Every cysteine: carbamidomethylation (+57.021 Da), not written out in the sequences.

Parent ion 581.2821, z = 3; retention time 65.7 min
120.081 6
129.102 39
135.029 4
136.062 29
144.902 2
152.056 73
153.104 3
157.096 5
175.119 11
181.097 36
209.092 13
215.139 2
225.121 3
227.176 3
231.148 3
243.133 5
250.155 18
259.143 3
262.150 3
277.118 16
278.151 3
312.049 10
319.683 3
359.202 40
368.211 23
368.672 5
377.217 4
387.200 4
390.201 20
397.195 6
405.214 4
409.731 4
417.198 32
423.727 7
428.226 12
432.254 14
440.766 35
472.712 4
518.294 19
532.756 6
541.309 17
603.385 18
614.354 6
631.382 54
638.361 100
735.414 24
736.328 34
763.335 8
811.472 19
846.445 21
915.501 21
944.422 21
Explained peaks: 120.081 is immonium F, 175.119 is y1, 215.139 is int EL-CO, 225.121 is int EL-H2O, 227.176 is int LL, 243.133 is int EL, 259.143 is b2-NH3, 262.150 is y2, 277.118 is int FE, 319.683 is y6-H3PO4(2+), 359.202 is y3, 368.211 is y7-H3PO4(2+), 368.672 is y6(2+), 377.217 is a3, 387.200 is b3-H2O, 390.201 is int FEL, 405.214 is b3, 417.198 is y7(2+), 428.226 is y4-H3PO4, 518.294 is b4, 541.309 is y5-H3PO4, 603.385 is a5, 614.354 is b5-NH3, 631.382 is b5, 638.361 is y6-H3PO4, 735.414 is y7-H3PO4, 736.328 is y6, 811.472 is b7-H3PO4
Matches:
* KFELLPT(ph)PPLS(ph)PSR, 99%
Calculated mass: 1740.8253 Da
Error: -0.5 ppm
Cleavages seen: 8 of 13
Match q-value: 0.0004
Neutral mass: 1740.824 Da
Order not fixed by the main ion series: K1-E3, P6-T7, P9-S11

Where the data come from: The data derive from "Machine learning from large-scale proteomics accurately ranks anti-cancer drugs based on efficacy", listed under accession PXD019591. The sample was sourced from Homo sapiens. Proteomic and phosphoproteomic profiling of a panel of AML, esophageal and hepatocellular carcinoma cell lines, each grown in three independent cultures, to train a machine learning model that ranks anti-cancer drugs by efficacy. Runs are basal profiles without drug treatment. Recorded for this sample: material: cancer cell line. Proteolytic enzyme: trypsin. Acquisition was done on Q Exactive Plus.